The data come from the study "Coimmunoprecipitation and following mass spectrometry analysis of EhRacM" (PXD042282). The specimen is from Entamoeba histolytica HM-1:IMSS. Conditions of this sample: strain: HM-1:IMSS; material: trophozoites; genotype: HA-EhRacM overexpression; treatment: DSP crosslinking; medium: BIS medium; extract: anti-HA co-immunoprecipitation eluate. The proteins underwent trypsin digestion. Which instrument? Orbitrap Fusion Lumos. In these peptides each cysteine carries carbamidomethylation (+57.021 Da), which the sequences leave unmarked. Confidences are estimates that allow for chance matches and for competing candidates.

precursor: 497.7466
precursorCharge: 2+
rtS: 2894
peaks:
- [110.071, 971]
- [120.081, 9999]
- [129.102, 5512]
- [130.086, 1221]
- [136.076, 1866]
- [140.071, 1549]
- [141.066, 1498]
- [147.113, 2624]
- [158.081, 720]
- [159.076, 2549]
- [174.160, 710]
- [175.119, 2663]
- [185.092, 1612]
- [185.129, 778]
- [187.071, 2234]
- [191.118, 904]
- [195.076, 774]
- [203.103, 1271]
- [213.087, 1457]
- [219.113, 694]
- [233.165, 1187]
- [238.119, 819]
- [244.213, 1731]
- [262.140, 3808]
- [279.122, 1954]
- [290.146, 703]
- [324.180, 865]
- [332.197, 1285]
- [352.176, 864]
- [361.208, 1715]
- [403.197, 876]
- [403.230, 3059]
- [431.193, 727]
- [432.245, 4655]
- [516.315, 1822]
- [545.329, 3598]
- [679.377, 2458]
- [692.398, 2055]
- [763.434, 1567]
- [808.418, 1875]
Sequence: GEEYLLDR
P(correct): 99%
Molecular formula: C43H67N11O16
Calculated mass: 993.4767 Da
Backbone bonds with an ion: 6 of 7
Observed mass: 993.479 Da
Explained peaks: y1 = 175.119 | y2 = 290.146 | y3 = 403.230 | y4 = 516.315 | y5 = 679.377 | y6 = 808.418 | b2 = 187.071 | a2 = 159.076 | immonium Y = 136.076
Probable second peptide in the scan: ETAFIAVDK/2 at m/z 497.27, with y1 = 147.113 | y2 = 262.140 | y3 = 361.208 | y4 = 432.245 | y5 = 545.329 | y6 = 692.398 | y7 = 763.434